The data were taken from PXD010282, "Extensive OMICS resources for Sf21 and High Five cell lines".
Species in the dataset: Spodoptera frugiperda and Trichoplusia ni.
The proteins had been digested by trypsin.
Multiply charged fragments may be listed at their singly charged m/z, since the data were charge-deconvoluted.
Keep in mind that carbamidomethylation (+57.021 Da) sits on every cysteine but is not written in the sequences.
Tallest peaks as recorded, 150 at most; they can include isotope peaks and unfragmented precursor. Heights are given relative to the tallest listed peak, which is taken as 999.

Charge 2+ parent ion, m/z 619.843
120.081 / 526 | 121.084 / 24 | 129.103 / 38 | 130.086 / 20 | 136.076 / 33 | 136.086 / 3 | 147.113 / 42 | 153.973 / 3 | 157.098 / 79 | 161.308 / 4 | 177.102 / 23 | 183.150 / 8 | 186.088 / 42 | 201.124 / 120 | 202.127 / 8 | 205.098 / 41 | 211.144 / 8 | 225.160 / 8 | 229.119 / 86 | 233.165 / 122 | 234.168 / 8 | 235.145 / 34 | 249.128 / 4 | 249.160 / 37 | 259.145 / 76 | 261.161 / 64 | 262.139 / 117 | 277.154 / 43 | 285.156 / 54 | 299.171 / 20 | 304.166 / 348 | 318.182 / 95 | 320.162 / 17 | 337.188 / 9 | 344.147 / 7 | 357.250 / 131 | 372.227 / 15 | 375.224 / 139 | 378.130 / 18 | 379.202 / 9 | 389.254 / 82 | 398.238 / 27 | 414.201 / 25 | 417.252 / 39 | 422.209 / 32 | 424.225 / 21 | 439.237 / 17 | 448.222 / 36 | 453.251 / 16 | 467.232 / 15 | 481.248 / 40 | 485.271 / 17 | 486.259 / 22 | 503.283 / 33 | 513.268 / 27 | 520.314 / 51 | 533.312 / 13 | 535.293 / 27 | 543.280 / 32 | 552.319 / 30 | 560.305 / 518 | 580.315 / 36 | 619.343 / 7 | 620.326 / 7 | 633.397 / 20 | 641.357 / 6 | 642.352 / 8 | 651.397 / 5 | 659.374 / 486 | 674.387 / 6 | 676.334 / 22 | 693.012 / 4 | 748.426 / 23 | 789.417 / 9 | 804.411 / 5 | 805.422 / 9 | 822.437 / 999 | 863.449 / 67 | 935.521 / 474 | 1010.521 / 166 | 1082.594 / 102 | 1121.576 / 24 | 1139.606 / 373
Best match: VGFLYVGQLDK
Estimated probability: 99%
PTMs: none | From protein: mRNA-capping enzyme (LOC113501037, A0A7E5WAY4) | Organism: Trichoplusia ni | Residues the ladder does not order: none
Peak annotations:
120.081  imm. F
121.084  imm. F isotope
129.103  a(2)
130.086  y(1)-NH3
136.076  imm. Y
147.113  y(1)
157.098  b(2)
177.102  internal-GF-CO
186.088  internal-GQ
201.124  internal-LD-CO
202.127  internal-LD-CO isotope
205.098  internal-GF
229.119  internal-LD
233.165  internal-FL-CO
234.168  internal-FL-CO isotope
249.160  internal-LY-CO
261.161  internal-FL
262.139  y(2)
277.154  internal-LY
285.156  internal-VGQ
299.171  internal-GQL
304.166  b(3)
318.182  internal-GFL
320.162  internal-YVG
375.224  y(3)
389.254  a(4)
398.238  internal-VGQL
414.201  internal-GQLD
417.252  b(4)
424.225  internal-FLY
448.222  internal-YVGQ
481.248  internal-GFLY
485.271  y(4)-H2O
486.259  y(4)-NH3
503.283  y(4)
543.280  y(5)-NH3
552.319  a(5)
560.305  y(5)
580.315  b(5)
641.357  y(6)-H2O
642.352  y(6)-NH3
659.374  y(6)
822.437  y(7)
935.521  y(8)
1082.594  y(9)
1139.606  y(10)